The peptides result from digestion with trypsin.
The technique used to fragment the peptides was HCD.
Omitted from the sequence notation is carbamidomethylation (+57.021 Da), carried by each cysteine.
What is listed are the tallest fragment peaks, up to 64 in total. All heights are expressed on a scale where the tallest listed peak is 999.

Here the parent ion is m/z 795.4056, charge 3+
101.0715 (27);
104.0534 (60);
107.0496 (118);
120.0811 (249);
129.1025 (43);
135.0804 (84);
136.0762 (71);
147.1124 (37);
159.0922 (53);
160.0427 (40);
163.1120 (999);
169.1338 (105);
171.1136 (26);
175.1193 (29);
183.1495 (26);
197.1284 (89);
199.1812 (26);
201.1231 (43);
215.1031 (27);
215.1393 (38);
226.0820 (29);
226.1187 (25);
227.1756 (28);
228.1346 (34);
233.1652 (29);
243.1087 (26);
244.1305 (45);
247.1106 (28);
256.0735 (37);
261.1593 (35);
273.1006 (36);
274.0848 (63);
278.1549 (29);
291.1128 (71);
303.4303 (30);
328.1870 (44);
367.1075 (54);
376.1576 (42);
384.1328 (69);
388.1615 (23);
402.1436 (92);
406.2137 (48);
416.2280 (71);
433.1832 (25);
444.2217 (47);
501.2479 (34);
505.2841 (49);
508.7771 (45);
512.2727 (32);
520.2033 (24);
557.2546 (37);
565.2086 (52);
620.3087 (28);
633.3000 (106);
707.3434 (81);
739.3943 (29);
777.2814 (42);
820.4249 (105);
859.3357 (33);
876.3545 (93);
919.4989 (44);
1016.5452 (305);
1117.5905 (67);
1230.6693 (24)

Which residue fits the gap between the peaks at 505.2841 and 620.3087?
The spacing of 115.0246 matches aspartate (D), whose residue mass is 115.0269.

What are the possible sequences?
[Formyl]-MNQYETVFILTPVLSDVQMK (confidence 90%)

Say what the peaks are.
m/z 101.07: immonium Q
m/z 104.05: immonium M
m/z 120.08: immonium F
m/z 129.10: y(1)-H2O
m/z 136.08: immonium Y
m/z 147.11: y(1)
m/z 160.04: b(1)
m/z 256.07: b(2)-H2O
m/z 274.08: b(2)
m/z 278.15: y(2)
m/z 384.13: b(3)-H2O
m/z 402.14: b(3)
m/z 406.21: y(3)
m/z 505.28: y(4)
m/z 508.78: y(9)++
m/z 512.27: int(PVLSD)
m/z 565.21: b(4)
m/z 620.31: y(5)
m/z 707.34: y(6)
m/z 777.28: b(6)-H2O
m/z 820.42: y(7)
m/z 876.35: b(7)-H2O
m/z 919.50: y(8)
m/z 1016.55: y(9)
m/z 1117.59: y(10)
m/z 1230.67: y(11)

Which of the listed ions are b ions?
b1, b2, b3 and b4.